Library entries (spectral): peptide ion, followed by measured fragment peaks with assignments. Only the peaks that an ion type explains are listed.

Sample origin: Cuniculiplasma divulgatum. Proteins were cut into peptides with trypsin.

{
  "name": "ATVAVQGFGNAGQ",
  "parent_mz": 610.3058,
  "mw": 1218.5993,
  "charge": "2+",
  "ms2": [
  {"mz": 130.05, "intensity": 0.191, "ion": "y1-NH3"},
  {"mz": 173.09, "intensity": 0.238, "ion": "b2"},
  {"mz": 187.07, "intensity": 0.208, "ion": "y2-NH3"},
  {"mz": 204.10, "intensity": 0.402, "ion": "y2"},
  {"mz": 254.15, "intensity": 0.925, "ion": "b3-H2O"},
  {"mz": 272.16, "intensity": 0.352, "ion": "b3"},
  {"mz": 325.19, "intensity": 0.185, "ion": "b4-H2O"},
  {"mz": 343.20, "intensity": 0.801, "ion": "b4"},
  {"mz": 371.23, "intensity": 0.140, "ion": "int(TVAV)"},
  {"mz": 424.25, "intensity": 0.228, "ion": "b5-H2O"},
  {"mz": 442.26, "intensity": 0.924, "ion": "b5"},
  {"mz": 446.20, "intensity": 0.467, "ion": "y5"},
  {"mz": 650.29, "intensity": 1.000, "ion": "y7"},
  {"mz": 778.35, "intensity": 0.835, "ion": "y8"},
  {"mz": 1016.52, "intensity": 0.193, "ion": "b11"}
]
}
Estimated confidence: 0.99